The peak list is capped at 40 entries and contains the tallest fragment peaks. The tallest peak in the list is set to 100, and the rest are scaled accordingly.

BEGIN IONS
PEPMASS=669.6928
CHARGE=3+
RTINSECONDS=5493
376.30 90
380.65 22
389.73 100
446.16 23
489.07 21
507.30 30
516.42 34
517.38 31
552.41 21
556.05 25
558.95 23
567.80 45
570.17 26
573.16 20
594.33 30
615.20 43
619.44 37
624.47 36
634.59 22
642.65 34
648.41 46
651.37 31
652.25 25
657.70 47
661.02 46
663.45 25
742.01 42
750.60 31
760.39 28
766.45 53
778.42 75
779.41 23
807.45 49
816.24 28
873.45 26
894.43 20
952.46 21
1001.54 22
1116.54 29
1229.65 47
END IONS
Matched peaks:
* 376.30 = y1
* 507.30 = y2
* 594.33 = y3
* 778.42 = y5
* 389.73 = y5 2+
* 446.16 = y6 2+
* 567.80 = y9 2+
* 624.47 = y10 2+
* 760.39 = b8
* 873.45 = b9
* 1001.54 = b11
* 1116.54 = b12
* 1229.65 = b13
* 615.20 = b13 2+
* 816.24 = b17 2+
* 742.01 = b16-H2O 2+
* 807.45 = b17-H2O 2+
* 558.95 = b12 2+ or y9-H2O 2+
* 779.41 = y5 13C
Best hit: LASTNSSVLGADLPSSMK[TMT6plex]
Conf.: confident
Alternative assignments: none
Mods: a TMT 6/10/11-plex tag on K18
Precursor error: +0.4 ppm
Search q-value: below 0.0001
Protein: Treacle protein (TCOF1, Q13428)
Order not shown by the fragments: L1-V8, G10-A11, P14-S15

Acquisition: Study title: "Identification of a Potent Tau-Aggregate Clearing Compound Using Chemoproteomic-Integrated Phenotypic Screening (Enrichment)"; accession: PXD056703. The sample is from Homo sapiens. The sample: strain: SH-SY5Y; material: cell lysate; extract: streptavidin enrichment of probe-labelled proteins. Digestion of the proteins employed trypsin. These are CID spectra acquired on Orbitrap Fusion Lumos. Expect fragment mass errors of up to 0.5 m/z.